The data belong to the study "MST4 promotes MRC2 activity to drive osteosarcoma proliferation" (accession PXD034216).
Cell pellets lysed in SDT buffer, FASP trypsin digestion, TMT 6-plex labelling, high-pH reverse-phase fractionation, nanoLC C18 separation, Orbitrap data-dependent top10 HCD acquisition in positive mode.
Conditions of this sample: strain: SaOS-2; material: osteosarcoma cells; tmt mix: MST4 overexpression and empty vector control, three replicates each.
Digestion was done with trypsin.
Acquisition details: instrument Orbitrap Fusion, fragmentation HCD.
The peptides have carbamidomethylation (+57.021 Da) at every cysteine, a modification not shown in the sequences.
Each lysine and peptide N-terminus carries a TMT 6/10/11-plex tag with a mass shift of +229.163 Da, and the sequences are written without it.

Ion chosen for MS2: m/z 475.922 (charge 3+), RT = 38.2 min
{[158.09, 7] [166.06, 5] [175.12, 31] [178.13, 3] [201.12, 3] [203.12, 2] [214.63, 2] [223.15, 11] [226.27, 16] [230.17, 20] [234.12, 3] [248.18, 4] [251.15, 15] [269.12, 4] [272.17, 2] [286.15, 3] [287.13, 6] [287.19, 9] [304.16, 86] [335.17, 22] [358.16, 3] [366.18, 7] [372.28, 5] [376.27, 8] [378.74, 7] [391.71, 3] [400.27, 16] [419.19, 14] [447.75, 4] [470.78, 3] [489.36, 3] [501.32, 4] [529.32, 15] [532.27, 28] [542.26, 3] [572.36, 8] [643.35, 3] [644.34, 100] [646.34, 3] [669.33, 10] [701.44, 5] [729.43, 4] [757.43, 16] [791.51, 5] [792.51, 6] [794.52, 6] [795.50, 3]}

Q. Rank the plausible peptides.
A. GLEDLHLDER, probability 99%

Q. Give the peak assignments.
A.
- y1-NH3, 158.09
- y1, 175.12
- int(LH-CO), 223.15
- tag ion, 230.17
- int(LH), 251.15
- y2-H2O, 286.15
- y2-NH3, 287.13
- b1, 287.19
- y2, 304.16
- y5(2+), 335.17
- int(DLH), 366.18
- a2, 372.28
- y6(2+), 391.71
- b2, 400.27
- y3, 419.19
- b6(2+), 447.75
- a3, 501.32
- b3, 529.32
- y4, 532.27
- b4, 644.34
- y5, 669.33
- a5, 729.43
- b5, 757.43